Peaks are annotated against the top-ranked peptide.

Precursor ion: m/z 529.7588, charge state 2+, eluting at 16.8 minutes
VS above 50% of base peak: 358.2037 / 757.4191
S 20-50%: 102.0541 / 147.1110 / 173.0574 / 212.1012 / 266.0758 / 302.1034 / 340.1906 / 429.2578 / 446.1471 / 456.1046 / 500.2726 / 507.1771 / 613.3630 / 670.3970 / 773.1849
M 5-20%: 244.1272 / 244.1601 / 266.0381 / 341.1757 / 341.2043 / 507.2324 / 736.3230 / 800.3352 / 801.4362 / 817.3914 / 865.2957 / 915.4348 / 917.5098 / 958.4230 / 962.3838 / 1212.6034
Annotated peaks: immonium E (102.0541) | y1 (147.1110) | b2 (173.0574) | int(PN) (212.1012) | y2-NH3 (244.1272) | b3 (302.1034) | y3-NH3 (341.1757) | y3 (358.2037) | b5 (446.1471) | y6 (613.3630) | y7 (670.3970) | y8 (757.4191)
Best hit: DGESGLAAPNK
Confidence: confident
Elemental formula: C43H71N13O18 | Calculated monoisotopic mass: 1057.5040 Da | Share of listed intensity explained: 61% | Backbone bonds with an ion: 6 of 10 | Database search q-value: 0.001 | Protein match: Protein BOBBER 1 (LOC101492432, A0A1S2Y449) | Location: 125-135 | Organism: Cicer arietinum | Observed mass: 1057.503 Da | Residues whose order the peaks leave open: D1-G2, L6-A8, P9-N10

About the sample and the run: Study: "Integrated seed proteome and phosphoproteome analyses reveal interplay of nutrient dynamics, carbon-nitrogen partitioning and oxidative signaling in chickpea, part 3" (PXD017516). The sample analysed here came from Cicer arietinum. The proteins had been digested by trypsin. For these measurements the instrument was TripleTOF 6600.